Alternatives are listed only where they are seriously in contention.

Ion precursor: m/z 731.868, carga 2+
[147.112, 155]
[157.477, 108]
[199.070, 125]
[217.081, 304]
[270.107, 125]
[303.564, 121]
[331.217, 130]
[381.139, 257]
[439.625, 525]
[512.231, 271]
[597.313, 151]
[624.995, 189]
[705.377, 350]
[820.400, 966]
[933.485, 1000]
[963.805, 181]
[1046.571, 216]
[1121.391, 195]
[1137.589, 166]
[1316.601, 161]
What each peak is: y_1 +K at 147.112, y_7 at 705.377, y_8 +D at 820.400, y_9 +I at 933.485, y_10 +L at 1046.571, b_13 at 1316.601, b_3-H2O at 270.107, b_5-H2O at 512.231, SE-H2O internal at 199.070, SE internal at 217.081
Interpretation: EASELIDSIGSDVK (probable)
Modified residues: none; Formula: C61H103N15O26; Theoretical neutral mass: 1461.7199 Da; Matched intensity: 64%

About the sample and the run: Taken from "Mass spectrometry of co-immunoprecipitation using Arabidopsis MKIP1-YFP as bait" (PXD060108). Sample: Arabidopsis thaliana. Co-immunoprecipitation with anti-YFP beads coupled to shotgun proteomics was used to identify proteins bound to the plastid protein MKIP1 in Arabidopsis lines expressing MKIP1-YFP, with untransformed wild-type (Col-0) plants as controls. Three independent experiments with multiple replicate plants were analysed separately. Conditions of this sample: strain: Col-0; extract: anti-YFP co-immunoprecipitate. Peptides were generated by digestion with trypsin. Run on Q Exactive. The software merged each recognised isotope cluster into one peak at charge 1.